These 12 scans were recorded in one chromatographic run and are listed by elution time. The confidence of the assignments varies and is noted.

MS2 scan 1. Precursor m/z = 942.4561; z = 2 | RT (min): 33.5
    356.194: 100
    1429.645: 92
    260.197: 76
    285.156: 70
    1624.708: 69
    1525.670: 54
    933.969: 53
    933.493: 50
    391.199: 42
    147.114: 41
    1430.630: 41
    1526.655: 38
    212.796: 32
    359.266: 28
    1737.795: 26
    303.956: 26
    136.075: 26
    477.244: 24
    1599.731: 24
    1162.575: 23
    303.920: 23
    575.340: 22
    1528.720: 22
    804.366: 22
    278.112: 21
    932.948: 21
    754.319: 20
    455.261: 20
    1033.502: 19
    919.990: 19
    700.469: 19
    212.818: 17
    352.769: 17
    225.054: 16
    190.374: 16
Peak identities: 147.114 (y1+) | 260.197 (y2+) | 359.266 (y3+) | 575.340 (y5+) | 1429.645 (y13+) | 1528.720 (y14+) | 285.156 (b3+) | 356.194 (b4+) | 455.261 (b5+) | 1624.708 (b16+) | 1737.795 (b17+)
Sequence: AVNAVGTSENSQESEVIK plus a sodium ion in place of a proton (+21.982 Da), site not determined - low, 40% or other - low, 60%

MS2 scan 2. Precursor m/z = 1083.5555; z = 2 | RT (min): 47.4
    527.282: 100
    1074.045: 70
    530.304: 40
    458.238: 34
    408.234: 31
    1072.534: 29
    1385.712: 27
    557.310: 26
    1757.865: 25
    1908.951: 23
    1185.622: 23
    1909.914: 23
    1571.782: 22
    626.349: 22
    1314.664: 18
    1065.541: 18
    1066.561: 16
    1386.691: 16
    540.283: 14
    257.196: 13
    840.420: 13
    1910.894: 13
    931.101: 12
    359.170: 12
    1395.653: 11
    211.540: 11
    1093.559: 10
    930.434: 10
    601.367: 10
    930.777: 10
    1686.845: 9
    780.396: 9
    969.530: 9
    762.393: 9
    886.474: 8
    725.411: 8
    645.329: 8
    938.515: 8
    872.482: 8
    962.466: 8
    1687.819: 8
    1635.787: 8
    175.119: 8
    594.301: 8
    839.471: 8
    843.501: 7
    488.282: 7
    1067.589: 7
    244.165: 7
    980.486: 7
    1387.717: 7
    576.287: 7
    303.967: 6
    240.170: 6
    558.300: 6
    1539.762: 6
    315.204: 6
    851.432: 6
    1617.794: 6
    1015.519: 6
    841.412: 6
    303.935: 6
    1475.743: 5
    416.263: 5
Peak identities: 175.119 (y1+) | 416.263 (y3+) | 530.304 (y4+) | 645.329 (y5+) | 886.474 (y7+) | 1015.519 (y8+) | 1072.534 (y9+) | 1185.622 (y10+) | 1314.664 (y11+) | 1385.712 (y12+) | 1908.951 (y17+) | 257.196 (b2+) | 240.170 (b2-NH3+)
Sequence: KKHADTVAELGEQIDNLQR with an M+1 precursor - low, 55% or other - low, 45%

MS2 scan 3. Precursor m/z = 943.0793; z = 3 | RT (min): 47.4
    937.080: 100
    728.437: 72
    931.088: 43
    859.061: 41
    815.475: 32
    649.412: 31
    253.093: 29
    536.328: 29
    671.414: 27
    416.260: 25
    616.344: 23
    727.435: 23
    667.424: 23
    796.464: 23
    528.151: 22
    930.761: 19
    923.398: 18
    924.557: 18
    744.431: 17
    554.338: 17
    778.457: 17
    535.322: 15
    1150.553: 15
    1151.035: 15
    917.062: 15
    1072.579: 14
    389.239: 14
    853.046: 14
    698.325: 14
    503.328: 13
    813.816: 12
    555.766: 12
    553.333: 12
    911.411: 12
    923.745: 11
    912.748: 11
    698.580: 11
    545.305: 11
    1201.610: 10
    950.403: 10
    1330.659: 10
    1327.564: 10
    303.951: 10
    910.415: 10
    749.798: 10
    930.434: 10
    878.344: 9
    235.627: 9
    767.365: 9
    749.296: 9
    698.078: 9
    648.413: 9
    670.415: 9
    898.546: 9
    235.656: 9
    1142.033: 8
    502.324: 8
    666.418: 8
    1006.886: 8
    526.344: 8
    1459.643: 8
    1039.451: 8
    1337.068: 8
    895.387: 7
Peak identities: none
Sequence: no peptide assigned

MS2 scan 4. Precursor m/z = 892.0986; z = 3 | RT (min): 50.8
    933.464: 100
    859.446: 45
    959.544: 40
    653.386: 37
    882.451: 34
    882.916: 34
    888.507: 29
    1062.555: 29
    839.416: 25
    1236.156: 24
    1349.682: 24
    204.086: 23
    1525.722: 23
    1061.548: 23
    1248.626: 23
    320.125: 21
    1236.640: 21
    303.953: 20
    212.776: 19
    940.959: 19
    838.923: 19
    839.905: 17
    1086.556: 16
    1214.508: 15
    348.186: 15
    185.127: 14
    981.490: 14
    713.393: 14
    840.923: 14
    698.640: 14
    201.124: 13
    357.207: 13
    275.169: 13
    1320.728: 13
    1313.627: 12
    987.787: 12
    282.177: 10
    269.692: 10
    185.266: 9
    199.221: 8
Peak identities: none
Sequence: unidentified

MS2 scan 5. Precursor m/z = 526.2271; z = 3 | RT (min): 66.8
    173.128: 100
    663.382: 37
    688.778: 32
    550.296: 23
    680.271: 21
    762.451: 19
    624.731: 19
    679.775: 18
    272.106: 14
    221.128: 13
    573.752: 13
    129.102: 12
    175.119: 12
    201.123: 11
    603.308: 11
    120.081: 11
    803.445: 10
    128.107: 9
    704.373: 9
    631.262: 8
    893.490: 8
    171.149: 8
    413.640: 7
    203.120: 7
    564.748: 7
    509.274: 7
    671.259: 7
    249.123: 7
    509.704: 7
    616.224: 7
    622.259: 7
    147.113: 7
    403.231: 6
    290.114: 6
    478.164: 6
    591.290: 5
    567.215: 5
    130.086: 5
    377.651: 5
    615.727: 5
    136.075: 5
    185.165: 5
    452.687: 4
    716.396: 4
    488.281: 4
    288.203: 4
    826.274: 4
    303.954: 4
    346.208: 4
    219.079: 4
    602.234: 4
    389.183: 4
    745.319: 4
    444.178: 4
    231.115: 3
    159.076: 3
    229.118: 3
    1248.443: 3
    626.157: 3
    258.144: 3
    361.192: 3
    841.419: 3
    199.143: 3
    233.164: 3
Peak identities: 147.113 (y1+) | 346.208 (y3+) | 509.274 (y4+) | 573.752 (y9++) | 631.262 (y10++) | 688.778 (y11++) | 745.319 (y12++) | 201.123 (b2+) | 826.274 (b7+) | 129.102 (y1-H2O+) | 130.086 (y1-NH3+) | 258.144 (y2-NH3+) | 564.748 (y9-H2O++) | 622.259 (y10-H2O++) | 679.775 (y11-H2O++) | 680.271 (y11-NH3++) | 173.128 (a2+) | 229.118 (int ID) | 136.075 (imm. Y)
Sequence: SIDDLEDELYAQK with a calcium ion in place of two protons (+37.947 Da) (unlocalised) - fairly high, 90%
Protein's organism: Mus musculus

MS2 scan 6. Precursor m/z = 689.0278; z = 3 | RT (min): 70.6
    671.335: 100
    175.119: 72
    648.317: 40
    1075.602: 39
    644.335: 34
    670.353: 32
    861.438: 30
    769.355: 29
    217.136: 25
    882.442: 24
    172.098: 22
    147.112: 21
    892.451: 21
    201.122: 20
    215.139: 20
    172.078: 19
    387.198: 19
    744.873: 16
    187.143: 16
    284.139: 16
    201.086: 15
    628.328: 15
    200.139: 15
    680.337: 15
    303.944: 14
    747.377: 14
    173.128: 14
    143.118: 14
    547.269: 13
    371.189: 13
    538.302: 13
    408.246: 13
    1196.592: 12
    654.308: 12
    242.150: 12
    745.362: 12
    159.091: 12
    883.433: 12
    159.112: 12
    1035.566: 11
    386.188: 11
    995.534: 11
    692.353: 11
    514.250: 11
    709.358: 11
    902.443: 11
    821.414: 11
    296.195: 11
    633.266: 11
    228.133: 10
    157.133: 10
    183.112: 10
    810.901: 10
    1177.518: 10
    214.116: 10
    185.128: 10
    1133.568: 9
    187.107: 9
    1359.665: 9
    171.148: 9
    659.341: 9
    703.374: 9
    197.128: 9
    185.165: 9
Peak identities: 147.112 (y1+) | 547.269 (y5+) | 648.317 (y6+) | 747.377 (y7+) | 861.438 (y8+) | 242.150 (b3+) | 703.374 (b7+) | 810.901 (y16-NH3++)
Sequence: AGLANLYGISGSVNVTGDEVK with an M+1 precursor - fairly high, 90%
Modifications: none | Protein's organism: Mus musculus | Order not fixed by the main ion series: A1-L3, A4-Y7, G8-V13, G17-V20

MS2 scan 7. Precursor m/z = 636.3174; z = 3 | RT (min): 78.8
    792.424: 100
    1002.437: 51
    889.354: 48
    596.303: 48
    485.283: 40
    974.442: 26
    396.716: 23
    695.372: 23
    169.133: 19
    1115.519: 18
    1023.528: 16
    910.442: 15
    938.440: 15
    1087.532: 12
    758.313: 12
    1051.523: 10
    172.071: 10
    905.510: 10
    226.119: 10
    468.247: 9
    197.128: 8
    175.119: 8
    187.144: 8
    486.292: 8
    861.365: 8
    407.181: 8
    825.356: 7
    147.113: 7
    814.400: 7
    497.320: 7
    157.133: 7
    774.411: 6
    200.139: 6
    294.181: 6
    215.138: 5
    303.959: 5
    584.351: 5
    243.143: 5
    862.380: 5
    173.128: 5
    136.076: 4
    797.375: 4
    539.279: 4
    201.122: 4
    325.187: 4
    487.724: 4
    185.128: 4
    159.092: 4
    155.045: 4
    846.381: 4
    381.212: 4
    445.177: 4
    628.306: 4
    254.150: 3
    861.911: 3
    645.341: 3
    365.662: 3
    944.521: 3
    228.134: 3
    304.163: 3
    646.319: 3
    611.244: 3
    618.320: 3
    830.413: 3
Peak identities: 147.113 (y1+) | 294.181 (y2+) | 381.212 (y3+) | 468.247 (y4+) | 539.279 (y5+) | 596.303 (y6+) | 695.372 (y7+) | 792.424 (y8+) | 396.716 (y8++) | 905.510 (y9+) | 861.911 (y15++) | 185.128 (b2+) | 611.244 (b5+) | 758.313 (b6+) | 889.354 (b7+) | 1002.437 (b8+) | 1115.519 (b9+) | 774.411 (y8-H2O+) | 825.356 (b7-CH4SO+) | 938.440 (b8-CH4SO+) | 1051.523 (b9-CH4SO+) | 157.133 (a2+) | 974.442 (a8+) | 1087.532 (a9+) | 169.133 (int PV-CO) | 197.128 (int PV) | 228.134 (int VGA) | 254.150 (int PVG) | 325.187 (int PVGA)
Sequence: LAM[Oxidation]QEFMILPVGASSFK + a sodium ion in place of a proton (+21.982 Da) (site open) - fairly high, 90%
Protein's organism: Mus musculus

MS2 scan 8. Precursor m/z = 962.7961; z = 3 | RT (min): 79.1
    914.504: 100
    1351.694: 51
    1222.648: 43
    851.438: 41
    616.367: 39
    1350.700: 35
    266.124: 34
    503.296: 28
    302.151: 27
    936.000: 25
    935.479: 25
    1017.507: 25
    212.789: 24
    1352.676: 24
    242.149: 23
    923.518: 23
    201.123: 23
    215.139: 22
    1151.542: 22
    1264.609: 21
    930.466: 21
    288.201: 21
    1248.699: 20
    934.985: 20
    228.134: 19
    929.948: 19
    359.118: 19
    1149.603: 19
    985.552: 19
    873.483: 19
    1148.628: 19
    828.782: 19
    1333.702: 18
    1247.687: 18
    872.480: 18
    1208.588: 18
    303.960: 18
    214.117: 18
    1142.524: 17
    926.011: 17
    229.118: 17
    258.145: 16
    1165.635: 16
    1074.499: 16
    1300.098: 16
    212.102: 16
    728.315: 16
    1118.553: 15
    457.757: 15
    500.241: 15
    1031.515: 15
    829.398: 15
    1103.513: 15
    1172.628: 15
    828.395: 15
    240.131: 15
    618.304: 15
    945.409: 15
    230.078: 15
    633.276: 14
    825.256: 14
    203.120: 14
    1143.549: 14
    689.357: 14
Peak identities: 288.201 (y2+) | 503.296 (y5+) | 616.367 (y6+) | 914.504 (y9+) | 457.757 (y9++) | 1017.507 (y10+) | 1118.553 (y11+) | 266.124 (b3+) | 1300.098 (b24++)
Sequence: AGHPFM[Oxidation]WNEHLGYVLTCPSNLGTGLR - low, 60% or AGHPFMW[Oxidation]NEHLGYVLTCPSNLGTGLR - very low, 5% or other - very low, 35%

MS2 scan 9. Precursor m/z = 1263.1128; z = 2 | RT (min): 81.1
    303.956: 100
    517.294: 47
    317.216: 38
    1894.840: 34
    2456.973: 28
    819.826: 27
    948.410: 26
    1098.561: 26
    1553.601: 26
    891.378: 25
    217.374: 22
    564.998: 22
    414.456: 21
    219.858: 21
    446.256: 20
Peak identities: 317.216 (y3+) | 446.256 (y4+) | 517.294 (y5+) | 1553.601 (b11+)
Sequence: MAYRYETWC[Carbamidomethyl]YELNLIAEGLK with an M+2 precursor - low, 55% or other - low, 45%

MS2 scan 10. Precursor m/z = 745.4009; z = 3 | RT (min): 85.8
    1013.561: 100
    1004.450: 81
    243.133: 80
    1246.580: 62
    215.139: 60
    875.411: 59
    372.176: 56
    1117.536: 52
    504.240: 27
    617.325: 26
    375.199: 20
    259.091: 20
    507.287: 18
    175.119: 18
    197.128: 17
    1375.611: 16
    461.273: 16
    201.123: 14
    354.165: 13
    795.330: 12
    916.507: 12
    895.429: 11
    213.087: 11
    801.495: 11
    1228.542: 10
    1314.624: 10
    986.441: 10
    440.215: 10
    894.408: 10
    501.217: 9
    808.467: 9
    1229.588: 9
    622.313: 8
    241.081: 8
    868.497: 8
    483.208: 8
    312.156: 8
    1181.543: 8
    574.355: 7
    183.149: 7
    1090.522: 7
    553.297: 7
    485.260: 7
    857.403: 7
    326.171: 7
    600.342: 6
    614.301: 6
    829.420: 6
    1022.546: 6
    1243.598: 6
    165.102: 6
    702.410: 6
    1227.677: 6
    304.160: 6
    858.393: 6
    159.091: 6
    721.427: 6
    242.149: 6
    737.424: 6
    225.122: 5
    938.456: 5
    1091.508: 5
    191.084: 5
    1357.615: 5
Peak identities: 461.273 (y5+) | 574.355 (y6+) | 702.410 (y7+) | 801.495 (y8+) | 916.507 (y9+) | 1013.561 (y10+) | 507.287 (y10++) | 1227.677 (y12+) | 795.330 (b8+) | 894.408 (b9+) | 1090.522 (b11-H2O+) | 1091.508 (b11-NH3+) | 191.084 (a2+)
Sequence: MSFSN[Deamidated]GVAVLTIPDVQISLGGK - medium, 80% or other - very low, 20%

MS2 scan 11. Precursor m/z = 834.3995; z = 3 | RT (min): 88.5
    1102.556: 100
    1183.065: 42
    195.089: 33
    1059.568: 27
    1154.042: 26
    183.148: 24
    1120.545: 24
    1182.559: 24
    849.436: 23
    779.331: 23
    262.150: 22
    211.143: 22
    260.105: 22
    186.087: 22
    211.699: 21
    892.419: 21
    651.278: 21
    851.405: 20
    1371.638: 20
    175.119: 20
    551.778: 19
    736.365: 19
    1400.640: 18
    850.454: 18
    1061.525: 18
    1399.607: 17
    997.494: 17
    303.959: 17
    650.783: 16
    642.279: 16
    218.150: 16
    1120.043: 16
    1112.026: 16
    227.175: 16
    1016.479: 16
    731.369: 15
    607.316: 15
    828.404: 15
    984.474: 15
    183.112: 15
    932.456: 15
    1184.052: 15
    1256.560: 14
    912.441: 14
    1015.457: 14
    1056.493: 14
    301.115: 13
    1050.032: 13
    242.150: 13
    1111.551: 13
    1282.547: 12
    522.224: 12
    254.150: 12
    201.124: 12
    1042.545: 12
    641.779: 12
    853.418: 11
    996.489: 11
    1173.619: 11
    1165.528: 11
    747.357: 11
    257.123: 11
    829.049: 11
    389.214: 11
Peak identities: 175.119 (y1+) | 262.150 (y2+) | 522.224 (y4+) | 651.278 (y5+) | 779.331 (y6+) | 892.419 (y7+) | 1102.556 (y9+) | 551.778 (y9++) | 996.489 (y16++) | 1154.042 (y18++) | 1182.559 (y19++) | 195.089 (b2+) | 650.783 (b10++) | 1399.607 (b11+) | 1282.547 (b10-H2O+) | 641.779 (b10-H2O++) | 1371.638 (a11+) | 828.404 (prec-H2O+++) | 642.279 (b10-H2O++ M+1) | 1183.065 (y19++ M+1)
Sequence: HGWEELVYYTVPLIQEMESR with a sodium ion in place of a proton (+21.982 Da); the site is not settled - fairly high, 90%
Protein's organism: Mus musculus

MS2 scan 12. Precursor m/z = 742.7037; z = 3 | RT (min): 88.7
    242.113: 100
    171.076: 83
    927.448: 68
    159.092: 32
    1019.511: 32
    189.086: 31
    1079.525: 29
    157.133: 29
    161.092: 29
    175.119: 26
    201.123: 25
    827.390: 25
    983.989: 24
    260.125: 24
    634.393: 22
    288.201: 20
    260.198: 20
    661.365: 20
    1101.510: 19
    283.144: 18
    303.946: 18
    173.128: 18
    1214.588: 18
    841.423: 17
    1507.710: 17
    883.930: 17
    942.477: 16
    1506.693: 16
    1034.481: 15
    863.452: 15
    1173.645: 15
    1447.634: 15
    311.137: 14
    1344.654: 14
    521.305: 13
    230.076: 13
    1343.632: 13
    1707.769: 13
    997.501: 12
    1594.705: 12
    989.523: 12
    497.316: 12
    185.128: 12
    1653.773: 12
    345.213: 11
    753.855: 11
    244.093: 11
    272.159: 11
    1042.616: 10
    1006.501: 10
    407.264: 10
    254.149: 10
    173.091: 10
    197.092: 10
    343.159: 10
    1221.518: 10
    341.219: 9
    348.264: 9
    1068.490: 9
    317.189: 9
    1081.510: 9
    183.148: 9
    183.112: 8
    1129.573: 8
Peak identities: 260.198 (y2+) | 407.264 (y3+) | 521.305 (y4+) | 634.393 (y5+) | 863.452 (y7+) | 1101.510 (y9+) | 1214.588 (y10+) | 1343.632 (y11+) | 1506.693 (y12+) | 753.855 (y12++) | 1653.773 (y13+) | 827.390 (y13++) | 883.930 (y14++) | 927.448 (y15++) | 983.989 (y16++) | 1019.511 (y17++) | 189.086 (b2+) | 260.125 (b3+) | 171.076 (b2-H2O+) | 242.113 (b3-H2O+) | 161.092 (a2+) | 157.133 (int AI-CO) | 173.091 (int TA) | 173.128 (int IS-CO) | 183.112 (int IS-H2O) | 185.128 (int AI) | 201.123 (int IS) | 230.076 (int ND) | 254.149 (int AIS-H2O) | 272.159 (int AIS) | 283.144 (int FY-CO) | 311.137 (int FY) | 343.159 (int NDL)
Sequence: STAISLFYELSENDLNFIK + a sodium ion in place of a proton (+21.982 Da) (site open) - fairly high, 90%
Protein's organism: Mus musculus

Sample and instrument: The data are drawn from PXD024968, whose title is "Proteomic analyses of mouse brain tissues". Origin (species): Mus musculus. The study examines brain proteome changes in a creatine transporter (Slc6a8) knockout mouse model of creatine transporter deficiency and the effect of intranasal dodecyl creatine ester treatment. Label-free proteomics was done on cortex, hippocampus, cerebellum, brain stem and muscle from wild-type, vehicle-treated knockout and treated knockout mice (8 per group). This run set holds vehicle-treated knockout and wild-type mice. Peptides were produced with trypsin as the protease. Precursors were fragmented using HCD; instrument: Q Exactive HF.